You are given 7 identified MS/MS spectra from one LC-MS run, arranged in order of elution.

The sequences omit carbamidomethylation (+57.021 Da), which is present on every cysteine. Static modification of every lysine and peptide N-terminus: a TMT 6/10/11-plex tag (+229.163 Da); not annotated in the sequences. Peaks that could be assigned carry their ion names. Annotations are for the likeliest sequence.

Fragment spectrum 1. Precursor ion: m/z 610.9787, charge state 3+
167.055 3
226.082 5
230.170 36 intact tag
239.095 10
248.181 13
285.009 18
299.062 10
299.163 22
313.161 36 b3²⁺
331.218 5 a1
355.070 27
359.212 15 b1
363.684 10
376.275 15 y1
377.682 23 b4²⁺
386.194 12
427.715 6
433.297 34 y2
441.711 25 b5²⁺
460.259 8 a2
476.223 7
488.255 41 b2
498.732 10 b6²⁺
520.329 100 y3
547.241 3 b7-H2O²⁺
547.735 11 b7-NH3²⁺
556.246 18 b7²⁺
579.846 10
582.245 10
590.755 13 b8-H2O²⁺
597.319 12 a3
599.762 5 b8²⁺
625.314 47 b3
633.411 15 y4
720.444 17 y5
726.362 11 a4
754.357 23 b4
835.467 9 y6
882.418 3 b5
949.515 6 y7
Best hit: EEHEQNDSISGK (very strong, 99%)
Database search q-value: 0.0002
Order not fixed by the main ion series: none

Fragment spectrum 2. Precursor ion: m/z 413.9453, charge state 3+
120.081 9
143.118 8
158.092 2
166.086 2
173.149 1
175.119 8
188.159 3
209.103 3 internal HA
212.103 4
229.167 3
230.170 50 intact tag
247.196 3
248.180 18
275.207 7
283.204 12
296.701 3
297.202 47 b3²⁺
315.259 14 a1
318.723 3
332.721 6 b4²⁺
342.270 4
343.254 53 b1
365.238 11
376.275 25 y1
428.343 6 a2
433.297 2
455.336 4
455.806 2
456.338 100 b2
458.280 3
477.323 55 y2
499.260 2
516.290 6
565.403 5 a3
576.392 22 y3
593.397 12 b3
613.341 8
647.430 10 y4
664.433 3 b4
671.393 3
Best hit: IIHAVTK (very strong, 99%)
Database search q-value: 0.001
Order not fixed by the main ion series: none

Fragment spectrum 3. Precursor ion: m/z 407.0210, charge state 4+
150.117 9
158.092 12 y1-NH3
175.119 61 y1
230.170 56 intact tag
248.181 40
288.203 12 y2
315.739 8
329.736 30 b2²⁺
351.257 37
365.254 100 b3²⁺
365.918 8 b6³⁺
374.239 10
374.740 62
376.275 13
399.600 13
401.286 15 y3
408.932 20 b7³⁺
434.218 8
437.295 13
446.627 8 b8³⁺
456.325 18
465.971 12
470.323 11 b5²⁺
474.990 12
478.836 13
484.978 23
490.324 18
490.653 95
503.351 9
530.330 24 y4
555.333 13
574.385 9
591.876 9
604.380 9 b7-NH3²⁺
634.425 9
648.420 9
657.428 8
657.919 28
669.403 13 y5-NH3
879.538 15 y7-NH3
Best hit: AKAPLRELLR (very strong, 99%)
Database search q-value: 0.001
Order not fixed by the main ion series: A1-K2, P4-L5

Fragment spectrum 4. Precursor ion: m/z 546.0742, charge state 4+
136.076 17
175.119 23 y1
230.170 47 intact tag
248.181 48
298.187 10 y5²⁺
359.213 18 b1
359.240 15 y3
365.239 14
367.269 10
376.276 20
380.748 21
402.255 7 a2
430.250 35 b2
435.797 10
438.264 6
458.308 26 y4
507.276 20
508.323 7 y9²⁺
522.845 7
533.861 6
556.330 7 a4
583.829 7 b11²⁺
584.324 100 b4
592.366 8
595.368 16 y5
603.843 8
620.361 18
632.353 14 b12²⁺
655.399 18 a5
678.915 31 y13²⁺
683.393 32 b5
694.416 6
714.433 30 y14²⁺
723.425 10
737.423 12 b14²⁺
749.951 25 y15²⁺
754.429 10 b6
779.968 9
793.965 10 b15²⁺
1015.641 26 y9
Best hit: EAPGVAAGGARPPLLHVAIR (very strong, 99%)
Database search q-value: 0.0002
Order not fixed by the main ion series: P3-G4, G8-R11, P13-L14, A18-I19

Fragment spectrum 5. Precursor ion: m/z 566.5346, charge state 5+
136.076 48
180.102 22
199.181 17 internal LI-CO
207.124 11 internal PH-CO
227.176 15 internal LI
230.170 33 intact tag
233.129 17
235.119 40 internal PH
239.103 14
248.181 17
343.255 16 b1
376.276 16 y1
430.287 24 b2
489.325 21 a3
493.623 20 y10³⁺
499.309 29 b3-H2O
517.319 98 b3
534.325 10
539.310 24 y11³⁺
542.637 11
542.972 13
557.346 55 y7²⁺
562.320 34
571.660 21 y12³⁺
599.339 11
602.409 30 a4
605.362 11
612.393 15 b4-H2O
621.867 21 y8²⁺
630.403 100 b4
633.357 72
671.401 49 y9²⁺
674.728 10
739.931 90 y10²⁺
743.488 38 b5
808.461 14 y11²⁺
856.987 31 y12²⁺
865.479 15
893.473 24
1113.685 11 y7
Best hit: LSSLIILM[Oxidation]PHHVEPLERLEK (very strong, 99%)
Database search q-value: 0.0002
Order not fixed by the main ion series: I6-M8, P14-E19

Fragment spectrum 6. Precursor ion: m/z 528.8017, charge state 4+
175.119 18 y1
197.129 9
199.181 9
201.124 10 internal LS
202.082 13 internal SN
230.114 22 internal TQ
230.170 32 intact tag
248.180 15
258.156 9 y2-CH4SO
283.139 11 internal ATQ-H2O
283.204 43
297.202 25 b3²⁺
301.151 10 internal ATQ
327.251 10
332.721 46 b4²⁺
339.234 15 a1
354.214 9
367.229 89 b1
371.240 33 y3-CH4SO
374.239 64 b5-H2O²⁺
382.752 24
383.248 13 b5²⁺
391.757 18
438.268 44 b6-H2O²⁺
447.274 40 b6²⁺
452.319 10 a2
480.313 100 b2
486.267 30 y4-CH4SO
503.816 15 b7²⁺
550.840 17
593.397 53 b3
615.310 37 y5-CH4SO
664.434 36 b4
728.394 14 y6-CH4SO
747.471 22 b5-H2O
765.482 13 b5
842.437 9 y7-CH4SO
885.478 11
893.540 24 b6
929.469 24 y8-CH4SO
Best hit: HLIATQLLSNLEDIM[Oxidation]R (strong, 90%)
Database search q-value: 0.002
Order not fixed by the main ion series: L8-M15

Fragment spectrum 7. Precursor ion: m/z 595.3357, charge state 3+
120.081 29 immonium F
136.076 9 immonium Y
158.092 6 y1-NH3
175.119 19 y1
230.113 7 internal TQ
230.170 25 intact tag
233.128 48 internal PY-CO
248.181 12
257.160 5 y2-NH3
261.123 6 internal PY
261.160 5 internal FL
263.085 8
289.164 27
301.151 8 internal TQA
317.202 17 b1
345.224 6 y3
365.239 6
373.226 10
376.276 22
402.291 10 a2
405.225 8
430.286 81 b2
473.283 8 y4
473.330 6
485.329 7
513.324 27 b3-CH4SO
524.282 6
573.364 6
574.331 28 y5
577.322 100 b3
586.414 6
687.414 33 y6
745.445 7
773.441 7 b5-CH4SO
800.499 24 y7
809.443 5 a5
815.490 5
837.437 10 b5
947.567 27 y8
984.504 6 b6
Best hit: SLM[Oxidation]PYFLLTQAVR (very strong, 99%)
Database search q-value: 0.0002
Order not fixed by the main ion series: P4-Y5, A11-V12

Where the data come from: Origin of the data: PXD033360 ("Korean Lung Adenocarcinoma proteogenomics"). The sample under study is from Homo sapiens. Proteolytic enzyme: trypsin. Spectra from Q Exactive, fragmentation method HCD.